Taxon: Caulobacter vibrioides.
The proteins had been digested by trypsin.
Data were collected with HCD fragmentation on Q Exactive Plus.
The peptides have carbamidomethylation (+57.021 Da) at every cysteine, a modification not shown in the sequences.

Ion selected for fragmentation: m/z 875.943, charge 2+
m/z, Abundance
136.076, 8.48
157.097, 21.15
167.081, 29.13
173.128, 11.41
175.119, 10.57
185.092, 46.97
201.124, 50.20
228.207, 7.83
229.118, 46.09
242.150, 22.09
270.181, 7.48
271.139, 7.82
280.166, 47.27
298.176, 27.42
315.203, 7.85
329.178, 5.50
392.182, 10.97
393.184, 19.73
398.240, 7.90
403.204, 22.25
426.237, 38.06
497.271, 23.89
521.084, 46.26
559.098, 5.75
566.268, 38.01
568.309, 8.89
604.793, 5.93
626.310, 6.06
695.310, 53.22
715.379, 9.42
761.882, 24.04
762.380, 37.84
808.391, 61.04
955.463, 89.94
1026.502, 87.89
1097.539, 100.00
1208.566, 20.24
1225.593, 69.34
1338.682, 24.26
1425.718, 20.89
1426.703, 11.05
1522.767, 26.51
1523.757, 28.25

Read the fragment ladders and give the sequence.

For precursor m/z 875.943 and charge 2+: neutral mass 1749.871 Da.

y series | from C-terminus | start H2O + H+ (19.018):
y1 175.119: +156.101 = R
y(n) 403.204: +228.085 = maybe M + P, or N + N; order not shown
y(n) 566.268: +163.064 = Y
y(n) 695.310: +129.042 = E
y(n) 808.391: +113.081 = L/I
y(n) 955.463: +147.072 = F
y(n) 1026.502: +71.039 = A
y(n) 1097.539: +71.037 = A
y(n) 1225.593: +128.054 = Q
y(n) 1338.682: +113.089 = L/I
y(n) 1425.718: +87.036 = S
y(n) 1522.767: +97.049 = P
Remaining mass between the last y ion and MH+: 228.11 = maybe D + L/I, or E + V, or M + P; order not shown

The steps fix <gap 228.11>PSLQAAFLEY<gap 228.085>R, where a mass stands for residues that they leave open. Mass does not tell L from I, so L stands for either.

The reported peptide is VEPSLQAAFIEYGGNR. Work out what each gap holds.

The gap of 228.11 is VE, calculated 228.111.
The gap of 228.085 is GGN, calculated 228.086.
The peptide's calculated mass is 1749.869 Da.

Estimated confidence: secure
What each peak is: Y immonium 136.076, internal PS-CO 157.097, internal PS-H2O 167.081, y_1+ 175.119, internal PS 185.092, a_2+ 201.124, b_2+ 229.118, internal LQ 242.150, internal QAA 271.139, a_3+ 298.176, y_4+ 403.204, internal PSLQ 426.237, internal PSLQA 497.271, y_5+ 566.268, internal PSLQAA 568.309, y_11-NH3++ 604.793, y_6+ 695.310, y_14++ 761.882, y_14++ 13C 762.380, y_7+ 808.391, y_8+ 955.463, y_9+ 1026.502, y_10+ 1097.539, y_11-NH3+ 1208.566, y_11+ 1225.593, y_12+ 1338.682, y_13+ 1425.718, y_14+ 1522.767, y_14+ 13C 1523.757